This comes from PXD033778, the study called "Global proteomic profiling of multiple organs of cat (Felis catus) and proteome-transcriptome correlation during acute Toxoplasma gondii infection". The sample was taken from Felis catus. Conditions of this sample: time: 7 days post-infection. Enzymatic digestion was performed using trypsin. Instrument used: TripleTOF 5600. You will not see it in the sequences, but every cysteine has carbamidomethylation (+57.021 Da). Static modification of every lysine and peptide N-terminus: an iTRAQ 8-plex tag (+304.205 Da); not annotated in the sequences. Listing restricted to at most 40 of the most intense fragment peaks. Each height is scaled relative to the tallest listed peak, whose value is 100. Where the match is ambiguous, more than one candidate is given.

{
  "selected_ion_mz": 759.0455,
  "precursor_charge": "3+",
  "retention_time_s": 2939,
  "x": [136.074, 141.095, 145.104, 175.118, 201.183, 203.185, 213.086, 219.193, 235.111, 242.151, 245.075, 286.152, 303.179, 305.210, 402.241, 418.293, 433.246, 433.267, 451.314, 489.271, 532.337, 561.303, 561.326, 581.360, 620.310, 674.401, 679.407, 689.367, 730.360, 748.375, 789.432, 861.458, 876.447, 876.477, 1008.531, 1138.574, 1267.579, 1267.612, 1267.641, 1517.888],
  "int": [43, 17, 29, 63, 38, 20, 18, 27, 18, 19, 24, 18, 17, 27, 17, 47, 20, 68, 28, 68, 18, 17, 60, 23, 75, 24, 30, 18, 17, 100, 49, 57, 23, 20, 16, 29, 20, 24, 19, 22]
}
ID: QQLDSFDEFIQMSVQR
Est. probability: 99%
PTMs: only the fixed ones; Precursor mass error: -4.9 ppm; Intensity explained: 62%; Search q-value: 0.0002; From protein: DNA-directed RNA polymerase subunit beta (POLR2B, A0ABI7VZA3); Order not shown by the fragments: F6-D7
What each peak is: 175.118 -> y_1, 242.151 -> internal QL, 245.075 -> internal DE, 286.152 -> y_2-NH3, 303.179 -> y_2, 305.210 -> cleaved tag, 402.241 -> y_3, 433.267 -> b_1, 489.271 -> y_4, 561.326 -> b_2, 620.310 -> y_5, 674.401 -> b_3, 730.360 -> y_6-H2O, 748.375 -> y_6, 789.432 -> b_4, 861.458 -> y_7, 876.477 -> b_5, 1008.531 -> y_8, 1138.574 -> b_7, 1267.612 -> b_8